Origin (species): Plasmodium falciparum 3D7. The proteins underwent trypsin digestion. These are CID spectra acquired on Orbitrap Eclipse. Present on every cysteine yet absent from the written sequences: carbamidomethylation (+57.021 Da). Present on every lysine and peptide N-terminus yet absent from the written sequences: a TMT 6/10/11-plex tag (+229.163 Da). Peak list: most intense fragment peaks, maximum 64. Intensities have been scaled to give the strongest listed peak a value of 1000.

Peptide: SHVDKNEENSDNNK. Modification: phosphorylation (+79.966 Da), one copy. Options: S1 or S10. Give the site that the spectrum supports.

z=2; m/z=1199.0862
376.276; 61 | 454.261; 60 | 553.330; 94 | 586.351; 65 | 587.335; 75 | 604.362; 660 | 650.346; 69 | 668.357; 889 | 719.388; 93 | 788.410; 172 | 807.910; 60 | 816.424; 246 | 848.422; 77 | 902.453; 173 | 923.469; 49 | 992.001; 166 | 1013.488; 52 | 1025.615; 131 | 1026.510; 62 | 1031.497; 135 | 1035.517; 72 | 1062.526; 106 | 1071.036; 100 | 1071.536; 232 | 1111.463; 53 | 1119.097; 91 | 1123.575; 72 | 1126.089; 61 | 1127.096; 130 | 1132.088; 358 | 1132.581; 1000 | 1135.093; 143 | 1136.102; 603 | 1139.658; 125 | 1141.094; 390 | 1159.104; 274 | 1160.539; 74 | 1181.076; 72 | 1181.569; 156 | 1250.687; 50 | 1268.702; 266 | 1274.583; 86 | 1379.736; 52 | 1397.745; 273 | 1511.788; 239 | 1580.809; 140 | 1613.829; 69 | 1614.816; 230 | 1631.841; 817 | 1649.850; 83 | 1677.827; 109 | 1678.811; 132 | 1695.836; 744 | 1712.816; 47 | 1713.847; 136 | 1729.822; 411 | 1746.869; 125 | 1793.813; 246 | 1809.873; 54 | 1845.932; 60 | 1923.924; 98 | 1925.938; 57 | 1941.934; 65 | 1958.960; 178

ion(s): b(4) at 668.357, b(8) at 1397.745 and y(10) at 1729.822 | fits: S10 | does not fit: S1. The modification lies on S10, hence SHVDKNEENS[Phospho]DNNK.

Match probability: 99%
Fragment matches:
376.276,y(1)
604.362,y(3)
719.388,y(4)
1729.822,y(10)
454.261,b(2)
553.330,b(3)
668.357,b(4)
1025.615,b(5)
1139.658,b(6)
1268.702,b(7)
1397.745,b(8)
1511.788,b(9)
1793.813,b(11)
586.351,y(3)-H2O
587.335,y(3)-NH3
788.410,y(5)-H3PO4
902.453,y(6)-H3PO4
1031.497,y(7)-H3PO4
1111.463,y(7)-H2O
1160.539,y(8)-H3PO4
1274.583,y(9)-H3PO4
1631.841,y(10)-H3PO4
816.424,y(10)-H3PO4²⁺
1746.869,y(11)-H3PO4
1845.932,y(12)-H3PO4
923.469,y(12)-H3PO4²⁺
992.001,y(13)-H3PO4²⁺
650.346,b(4)-H2O
1250.687,b(7)-H2O
1379.736,b(8)-H2O
1580.809,b(10)-H3PO4
1695.836,b(11)-H3PO4
848.422,b(11)-H3PO4²⁺
1809.873,b(12)-H3PO4
1923.924,b(13)-H3PO4